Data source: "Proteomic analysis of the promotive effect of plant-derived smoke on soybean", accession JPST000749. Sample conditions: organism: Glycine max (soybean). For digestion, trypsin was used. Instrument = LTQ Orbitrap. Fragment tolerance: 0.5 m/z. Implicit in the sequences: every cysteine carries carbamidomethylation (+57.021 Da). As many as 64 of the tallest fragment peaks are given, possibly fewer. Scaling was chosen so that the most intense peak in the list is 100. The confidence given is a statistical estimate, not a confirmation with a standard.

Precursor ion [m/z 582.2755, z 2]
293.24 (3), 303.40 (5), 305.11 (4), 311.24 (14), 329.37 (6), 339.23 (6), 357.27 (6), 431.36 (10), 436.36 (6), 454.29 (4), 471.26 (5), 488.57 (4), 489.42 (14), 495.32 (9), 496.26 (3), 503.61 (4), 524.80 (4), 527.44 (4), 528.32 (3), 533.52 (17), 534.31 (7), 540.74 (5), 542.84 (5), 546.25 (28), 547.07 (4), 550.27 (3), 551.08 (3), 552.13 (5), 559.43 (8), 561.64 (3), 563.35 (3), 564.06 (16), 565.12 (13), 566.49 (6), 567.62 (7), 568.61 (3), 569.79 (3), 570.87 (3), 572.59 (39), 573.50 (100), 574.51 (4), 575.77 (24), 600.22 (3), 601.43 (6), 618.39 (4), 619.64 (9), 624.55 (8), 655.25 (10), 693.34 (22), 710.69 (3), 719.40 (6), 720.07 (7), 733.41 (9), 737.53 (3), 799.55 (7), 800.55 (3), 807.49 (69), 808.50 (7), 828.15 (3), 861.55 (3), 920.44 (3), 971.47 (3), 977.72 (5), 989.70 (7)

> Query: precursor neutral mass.
Take the m/z, subtract 1.00728, multiply what remains by 2, and you get 1162.536 Da.

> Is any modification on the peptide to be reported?
No, none.

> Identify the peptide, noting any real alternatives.
ADGINFDQGAR - almost certain, 99%

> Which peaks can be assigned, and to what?
303.40 (y(3)); 431.36 (y(4)); 546.25 (y(5)); 693.34 (y(6)); 807.49 (y(7)); 977.72 (y(9)); 489.42 (y(9)++); 357.27 (b(4)); 471.26 (b(5)); 618.39 (b(6)); 733.41 (b(7)); 861.55 (b(8)); 339.23 (b(4)-H2O); 454.29 (b(5)-NH3); 601.43 (b(6)-NH3); 971.47 (b(10)-H2O); 329.37 (a(4)); 573.50 (prec-H2O++); 808.50 (y(7) iso1)

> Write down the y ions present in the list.
y3, y4, y5, y6, y7 and y9.